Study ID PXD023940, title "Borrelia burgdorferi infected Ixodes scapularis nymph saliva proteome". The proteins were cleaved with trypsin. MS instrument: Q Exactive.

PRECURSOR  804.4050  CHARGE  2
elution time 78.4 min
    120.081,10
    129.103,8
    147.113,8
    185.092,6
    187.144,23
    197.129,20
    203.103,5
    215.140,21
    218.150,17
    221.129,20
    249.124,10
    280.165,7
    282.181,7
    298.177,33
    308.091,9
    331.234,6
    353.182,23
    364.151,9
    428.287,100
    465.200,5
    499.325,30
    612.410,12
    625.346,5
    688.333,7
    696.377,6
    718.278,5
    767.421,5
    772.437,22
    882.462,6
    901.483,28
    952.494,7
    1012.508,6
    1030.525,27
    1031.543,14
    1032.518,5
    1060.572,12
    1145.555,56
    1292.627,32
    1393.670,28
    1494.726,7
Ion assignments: 120.081 (immonium F); 129.103 (y1-H2O); 147.113 (y1); 185.092 (int TT-H2O); 187.144 (a2); 197.129 (b2-H2O); 203.103 (int TT); 215.140 (b2); 218.150 (y2); 221.129 (int TF-CO); 249.124 (int TF); 282.181 (int LAP); 298.177 (b3-H2O); 331.234 (y3); 364.151 (int TFD); 428.287 (y4); 465.200 (int TTFD); 499.325 (y5); 612.410 (y6); 688.333 (y12-H2O^2); 772.437 (y7); 901.483 (y8); 1012.508 (y9-H2O); 1030.525 (y9); 1145.555 (y10); 1292.627 (y11); 1393.670 (y12); 1494.726 (y13)
Putative peptide: ITTFDEEC[Carbamidomethyl]LAPLAK
Confidence in the match: near certain
PTMs: carbamidomethylation on C8
Calculated monoisotopic mass: 1606.7913 Da
Matched intensity: 84%
Bonds covered: 13 of 13
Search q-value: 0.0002
Observed mass: 1606.795 Da
Residues the ladder does not order: none